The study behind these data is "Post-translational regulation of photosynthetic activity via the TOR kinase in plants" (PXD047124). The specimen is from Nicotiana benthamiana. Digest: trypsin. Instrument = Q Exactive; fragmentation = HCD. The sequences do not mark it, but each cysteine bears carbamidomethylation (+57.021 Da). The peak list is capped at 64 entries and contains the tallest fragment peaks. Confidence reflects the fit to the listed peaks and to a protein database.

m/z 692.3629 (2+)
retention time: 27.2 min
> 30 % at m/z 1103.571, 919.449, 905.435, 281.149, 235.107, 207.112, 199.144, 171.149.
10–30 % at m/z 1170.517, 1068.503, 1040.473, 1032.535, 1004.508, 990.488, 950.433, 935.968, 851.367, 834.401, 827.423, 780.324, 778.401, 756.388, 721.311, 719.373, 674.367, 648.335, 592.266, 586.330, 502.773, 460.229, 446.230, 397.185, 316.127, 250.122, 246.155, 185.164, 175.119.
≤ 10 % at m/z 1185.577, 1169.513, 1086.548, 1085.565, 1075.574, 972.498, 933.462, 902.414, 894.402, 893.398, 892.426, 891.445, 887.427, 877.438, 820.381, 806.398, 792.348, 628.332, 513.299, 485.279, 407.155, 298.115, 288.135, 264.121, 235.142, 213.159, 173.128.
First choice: VVGEKDQYIAYV
Chance of being right: 99%
Formula: C64H98N14O20
Explained intensity: 49%
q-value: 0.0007
Stretches of unproven order: G3-K5, Y11-V12
What each peak is:
y2+ 281.15
y10+ 1185.58
b2+ 199.14
b5+ 513.30
b6+ 628.33
b7+ 756.39
b8+ 919.45
b8++ 460.23
b9+ 1032.54
b10+ 1103.57
b10-H2O+ 1085.57
b10-NH3+ 1086.55
a2+ 171.15
a10+ 1075.57
AY-CO internal 207.11
AY internal 235.11
DQY internal 407.16